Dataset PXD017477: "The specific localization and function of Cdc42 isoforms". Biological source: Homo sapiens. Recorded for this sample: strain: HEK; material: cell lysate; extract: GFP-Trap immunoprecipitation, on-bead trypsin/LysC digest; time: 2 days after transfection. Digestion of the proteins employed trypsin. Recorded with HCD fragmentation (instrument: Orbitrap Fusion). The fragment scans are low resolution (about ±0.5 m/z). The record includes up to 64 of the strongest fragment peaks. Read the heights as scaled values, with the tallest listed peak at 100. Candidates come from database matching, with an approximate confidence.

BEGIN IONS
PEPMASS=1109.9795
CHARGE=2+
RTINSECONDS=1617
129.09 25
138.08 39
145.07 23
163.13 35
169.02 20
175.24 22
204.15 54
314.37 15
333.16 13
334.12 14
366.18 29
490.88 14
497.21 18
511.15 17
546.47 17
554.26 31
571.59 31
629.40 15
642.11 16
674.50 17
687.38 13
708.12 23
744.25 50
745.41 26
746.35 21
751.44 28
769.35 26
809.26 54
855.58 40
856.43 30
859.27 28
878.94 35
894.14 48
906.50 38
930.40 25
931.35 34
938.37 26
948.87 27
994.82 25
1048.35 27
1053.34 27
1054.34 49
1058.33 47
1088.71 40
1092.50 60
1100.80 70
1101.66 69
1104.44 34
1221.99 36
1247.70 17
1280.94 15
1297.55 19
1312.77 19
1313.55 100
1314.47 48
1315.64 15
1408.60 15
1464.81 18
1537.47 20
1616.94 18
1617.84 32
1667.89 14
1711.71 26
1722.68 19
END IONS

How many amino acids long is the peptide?
It contains 19 residues.

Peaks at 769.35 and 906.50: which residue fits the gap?
With a residue mass of 137.06, histidine (H) matches the gap of 137.15.

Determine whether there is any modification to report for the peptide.
No.

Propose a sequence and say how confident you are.
LMDHGQSHPEDIDMYSTRS
Confidence in the match: 0.99

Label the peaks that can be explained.
744.25,y6
859.27,y7
1313.55,y11
1537.47,y13
1722.68,y15
930.40,y16(2+)
1053.34,y18(2+)
497.21,b4
554.26,b5
769.35,b7
906.50,b8
1247.70,b11
751.44,b7-H2O
1100.80,precursor-H2O(2+)
745.41,y6+i
1314.47,y11+i

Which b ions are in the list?
b4, b5, b7, b8 and b11.

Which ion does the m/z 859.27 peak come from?
Assignment for m/z 859.27: y7, i.e. the last 7 residues (DMYSTRS), charge 1+.

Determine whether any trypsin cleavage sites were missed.
Yes, 1: after R18.